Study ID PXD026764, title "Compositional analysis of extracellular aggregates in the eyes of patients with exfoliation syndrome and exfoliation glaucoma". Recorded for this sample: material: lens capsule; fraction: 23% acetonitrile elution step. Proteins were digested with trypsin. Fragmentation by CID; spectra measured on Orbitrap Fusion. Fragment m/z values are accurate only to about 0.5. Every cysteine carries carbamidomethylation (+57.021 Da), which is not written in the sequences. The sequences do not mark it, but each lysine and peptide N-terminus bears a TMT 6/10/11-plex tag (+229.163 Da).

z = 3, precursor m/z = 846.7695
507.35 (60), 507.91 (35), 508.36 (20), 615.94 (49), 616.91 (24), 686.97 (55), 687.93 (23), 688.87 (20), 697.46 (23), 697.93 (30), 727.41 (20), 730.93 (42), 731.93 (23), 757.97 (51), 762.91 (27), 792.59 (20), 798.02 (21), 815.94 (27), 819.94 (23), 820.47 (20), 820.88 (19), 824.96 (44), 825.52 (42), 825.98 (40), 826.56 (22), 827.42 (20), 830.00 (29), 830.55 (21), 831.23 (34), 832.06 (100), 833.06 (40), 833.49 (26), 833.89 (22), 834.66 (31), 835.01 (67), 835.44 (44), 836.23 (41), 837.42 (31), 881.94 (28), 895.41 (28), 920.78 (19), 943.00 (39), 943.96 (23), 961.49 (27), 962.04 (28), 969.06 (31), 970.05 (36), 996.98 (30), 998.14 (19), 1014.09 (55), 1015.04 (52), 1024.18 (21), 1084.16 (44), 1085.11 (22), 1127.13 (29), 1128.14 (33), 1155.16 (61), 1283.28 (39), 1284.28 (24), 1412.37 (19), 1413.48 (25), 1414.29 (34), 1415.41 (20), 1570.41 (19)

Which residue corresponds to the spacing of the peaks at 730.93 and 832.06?
Observed 101.13, residue mass 101.05, matched to threonine (T).

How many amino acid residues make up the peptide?
Length: 22 residues.

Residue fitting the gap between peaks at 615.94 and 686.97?
Subtraction gives 71.03, which matches the residue mass of alanine (A) (71.04).

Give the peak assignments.
ion	m/z
b4	615.94
b4 iso1	616.91
b5	686.97
b5 iso1	687.93
b13 2+	727.41
y6	730.93
y6 iso1	731.93
b6	757.97
y13 2+	762.91
y14 2+	798.02
y7	832.06
y7 iso1	833.06
b8	943.00
b8 iso1	943.96
y18 2+	962.04
y8	969.06
b9	1014.09
y9	1084.16
y9 iso1	1085.11
b10	1127.13
y10	1155.16
y11	1283.28
y11 iso1	1284.28

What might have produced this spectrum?
1) AAEDAAGQALQQADHTWATVVR 99%

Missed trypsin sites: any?
Zero missed sites.

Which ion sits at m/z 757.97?
At m/z 757.97: b6, corresponding to the first 6 residues (AAEDAA), charge 1+.